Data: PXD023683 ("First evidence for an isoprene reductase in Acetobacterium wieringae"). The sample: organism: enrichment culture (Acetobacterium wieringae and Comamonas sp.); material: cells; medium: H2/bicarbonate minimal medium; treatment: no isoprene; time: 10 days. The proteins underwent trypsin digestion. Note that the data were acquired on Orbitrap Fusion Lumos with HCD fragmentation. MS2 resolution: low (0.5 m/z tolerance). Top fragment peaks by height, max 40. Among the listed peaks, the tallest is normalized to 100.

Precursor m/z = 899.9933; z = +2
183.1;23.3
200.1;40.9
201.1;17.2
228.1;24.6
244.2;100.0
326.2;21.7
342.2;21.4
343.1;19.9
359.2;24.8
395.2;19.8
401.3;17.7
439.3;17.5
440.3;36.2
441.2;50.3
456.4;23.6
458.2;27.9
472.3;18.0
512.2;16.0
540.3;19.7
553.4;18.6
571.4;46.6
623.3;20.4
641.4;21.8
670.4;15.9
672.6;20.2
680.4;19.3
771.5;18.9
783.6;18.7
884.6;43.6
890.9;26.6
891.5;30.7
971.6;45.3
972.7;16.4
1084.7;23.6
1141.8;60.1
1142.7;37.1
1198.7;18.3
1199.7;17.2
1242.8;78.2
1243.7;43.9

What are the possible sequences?
QVDDVTGLSTLVVIDPK, 99%

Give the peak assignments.
* 200.1 = a2
* 228.1 = b2
* 244.2 = y2
* 326.2 = b3-17
* 342.2 = y3-17
* 343.1 = b3
* 359.2 = y3
* 440.3 = b4-18
* 441.2 = b4-17
* 458.2 = b4
* 472.3 = y4
* 540.3 = b5-17
* 553.4 = y5-18
* 571.4 = y5
* 641.4 = b6-17
* 670.4 = y6
* 783.6 = y7
* 884.6 = y8
* 890.9 = precursor-18^2
* 971.6 = y9
* 972.7 = y9 13C
* 1084.7 = y10
* 1141.8 = y11
* 1142.7 = y11 13C
* 1242.8 = y12
* 1243.7 = y12 13C

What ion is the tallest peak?
m/z 244.2 corresponds to y2, i.e. the last 2 residues (PK), charge 1+.

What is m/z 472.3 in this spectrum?
Peak at m/z 472.3, assigned y4: the last 4 residues (IDPK), charge 1+.